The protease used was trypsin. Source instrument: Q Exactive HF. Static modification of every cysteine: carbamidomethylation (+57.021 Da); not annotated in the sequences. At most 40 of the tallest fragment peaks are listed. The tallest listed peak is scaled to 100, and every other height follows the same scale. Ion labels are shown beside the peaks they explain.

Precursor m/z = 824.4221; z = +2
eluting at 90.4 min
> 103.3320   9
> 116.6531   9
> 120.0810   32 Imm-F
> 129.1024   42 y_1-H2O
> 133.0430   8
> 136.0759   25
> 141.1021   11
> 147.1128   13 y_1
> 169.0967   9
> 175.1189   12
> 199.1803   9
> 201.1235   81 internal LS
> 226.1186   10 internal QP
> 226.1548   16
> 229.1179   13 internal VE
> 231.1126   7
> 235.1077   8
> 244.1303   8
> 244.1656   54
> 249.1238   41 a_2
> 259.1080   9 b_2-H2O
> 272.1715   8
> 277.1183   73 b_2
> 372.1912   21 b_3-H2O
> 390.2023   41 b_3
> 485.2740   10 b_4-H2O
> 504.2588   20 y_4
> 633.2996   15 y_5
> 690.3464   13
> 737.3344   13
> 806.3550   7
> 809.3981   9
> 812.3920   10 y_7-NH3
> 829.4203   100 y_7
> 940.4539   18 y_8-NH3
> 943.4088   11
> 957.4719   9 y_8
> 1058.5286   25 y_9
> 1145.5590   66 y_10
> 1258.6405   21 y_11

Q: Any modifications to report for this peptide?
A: No modifications to list.

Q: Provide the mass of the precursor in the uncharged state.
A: 1646.830 Da, where the mass equals 2 times (m/z − 1.00728).

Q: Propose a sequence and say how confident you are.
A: EFLLSTQPVEGNWK
Conf.: almost certain, 99%

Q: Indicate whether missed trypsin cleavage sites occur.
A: None present.

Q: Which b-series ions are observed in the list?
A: b2 and b3.

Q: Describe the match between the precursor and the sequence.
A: The calculated m/z is 824.4225, so the error is -0.5 ppm.